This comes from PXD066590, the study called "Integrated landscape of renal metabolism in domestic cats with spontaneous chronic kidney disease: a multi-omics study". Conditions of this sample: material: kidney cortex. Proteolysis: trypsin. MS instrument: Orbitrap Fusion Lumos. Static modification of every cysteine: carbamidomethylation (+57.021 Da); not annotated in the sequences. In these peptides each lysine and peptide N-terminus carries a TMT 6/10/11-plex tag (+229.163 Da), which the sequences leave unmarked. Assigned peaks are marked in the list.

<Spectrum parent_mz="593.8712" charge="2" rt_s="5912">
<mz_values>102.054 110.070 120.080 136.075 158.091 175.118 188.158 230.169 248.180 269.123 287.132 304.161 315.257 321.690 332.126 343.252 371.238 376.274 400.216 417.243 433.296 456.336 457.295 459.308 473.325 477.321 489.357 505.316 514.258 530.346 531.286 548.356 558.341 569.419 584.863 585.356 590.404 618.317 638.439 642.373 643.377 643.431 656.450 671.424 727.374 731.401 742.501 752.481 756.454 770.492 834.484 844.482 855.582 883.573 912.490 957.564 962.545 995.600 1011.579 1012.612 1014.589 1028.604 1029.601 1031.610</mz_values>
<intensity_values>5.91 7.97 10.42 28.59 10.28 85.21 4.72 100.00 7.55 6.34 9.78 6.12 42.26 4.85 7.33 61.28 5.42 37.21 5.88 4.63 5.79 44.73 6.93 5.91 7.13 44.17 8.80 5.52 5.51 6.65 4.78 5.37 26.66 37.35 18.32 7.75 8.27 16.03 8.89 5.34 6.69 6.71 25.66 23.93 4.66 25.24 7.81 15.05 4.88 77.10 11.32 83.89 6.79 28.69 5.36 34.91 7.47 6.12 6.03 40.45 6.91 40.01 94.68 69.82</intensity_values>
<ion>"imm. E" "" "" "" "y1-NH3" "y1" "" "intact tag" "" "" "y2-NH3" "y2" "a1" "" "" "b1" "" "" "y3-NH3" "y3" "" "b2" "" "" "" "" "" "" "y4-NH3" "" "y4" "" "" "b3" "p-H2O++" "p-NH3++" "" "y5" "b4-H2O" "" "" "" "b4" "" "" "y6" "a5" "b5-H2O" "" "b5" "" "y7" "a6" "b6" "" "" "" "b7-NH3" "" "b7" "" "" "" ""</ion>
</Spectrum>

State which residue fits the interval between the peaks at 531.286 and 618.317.
gap=87.031; residue=serine (S); residue mass=87.032

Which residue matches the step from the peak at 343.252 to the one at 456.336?
A difference of 113.084 is observed; it matches leucine or isoleucine (L/I), residue mass 113.084.

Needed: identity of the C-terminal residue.
Arginine, written R.

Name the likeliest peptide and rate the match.
IILSNLER 99%